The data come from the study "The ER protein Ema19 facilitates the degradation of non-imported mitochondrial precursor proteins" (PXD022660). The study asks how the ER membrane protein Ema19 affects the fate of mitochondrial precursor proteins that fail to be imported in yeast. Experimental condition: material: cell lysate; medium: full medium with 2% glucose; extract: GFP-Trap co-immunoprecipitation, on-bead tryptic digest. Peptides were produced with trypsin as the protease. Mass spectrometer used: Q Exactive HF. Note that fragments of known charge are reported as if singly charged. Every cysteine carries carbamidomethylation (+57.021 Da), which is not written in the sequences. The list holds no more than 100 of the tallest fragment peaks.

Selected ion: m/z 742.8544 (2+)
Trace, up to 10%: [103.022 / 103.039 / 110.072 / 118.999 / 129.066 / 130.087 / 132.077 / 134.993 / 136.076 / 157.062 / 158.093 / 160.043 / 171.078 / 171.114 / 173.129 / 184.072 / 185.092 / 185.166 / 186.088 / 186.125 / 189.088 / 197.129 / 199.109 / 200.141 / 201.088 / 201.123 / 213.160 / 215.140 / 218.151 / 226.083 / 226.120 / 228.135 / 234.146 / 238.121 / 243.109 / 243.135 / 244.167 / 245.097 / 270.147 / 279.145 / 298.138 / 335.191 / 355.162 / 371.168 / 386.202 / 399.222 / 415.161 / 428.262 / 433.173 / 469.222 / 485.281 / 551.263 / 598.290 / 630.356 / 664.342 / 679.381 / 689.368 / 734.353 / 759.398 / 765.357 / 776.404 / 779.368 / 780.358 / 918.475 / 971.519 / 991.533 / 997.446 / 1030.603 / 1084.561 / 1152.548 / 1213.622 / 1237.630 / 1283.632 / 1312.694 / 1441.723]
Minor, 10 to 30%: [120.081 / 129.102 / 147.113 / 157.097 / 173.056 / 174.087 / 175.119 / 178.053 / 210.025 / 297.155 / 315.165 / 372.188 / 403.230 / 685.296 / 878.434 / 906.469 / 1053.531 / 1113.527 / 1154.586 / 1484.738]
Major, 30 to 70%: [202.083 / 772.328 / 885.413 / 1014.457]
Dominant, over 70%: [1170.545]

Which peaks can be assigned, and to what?
175.119 y1 +R | 469.222 y3 +YM | 685.296 y5 +SE | 772.328 y6 +S | 885.413 y7 +L | 1014.457 y8 +E | 1113.527 y9 +V | 1170.545 y10 +G | 1283.632 y11 +I | 202.083 b2 +NS | 315.165 b3 +I | 372.188 b4 +G | 158.093 y1-NH3 | 184.072 b2-H2O | 297.155 b3-H2O | 298.138 b3-NH3 | 355.162 b4-NH3 | 174.087 a2 | 129.102 internal-GV-CO | 157.097 internal-GV | 171.114 internal-IG | 173.129 internal-SI-CO | 201.123 internal-SI | 215.140 internal-EL-CO | 243.135 internal-EL | 399.222 internal-IGVE | 136.076 Y immonium

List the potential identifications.
NSIGVELSSEYMR 99%

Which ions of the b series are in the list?
b2, b3 and b4.

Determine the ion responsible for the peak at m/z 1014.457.
m/z 1014.457 is y8: the last 8 residues (ELSSEYMR), charge 1+.

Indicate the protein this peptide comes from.
Phosphatidylethanolamine N-methyltransferase (CHO2, P05374, Saccharomyces cerevisiae), residues 833 to 845.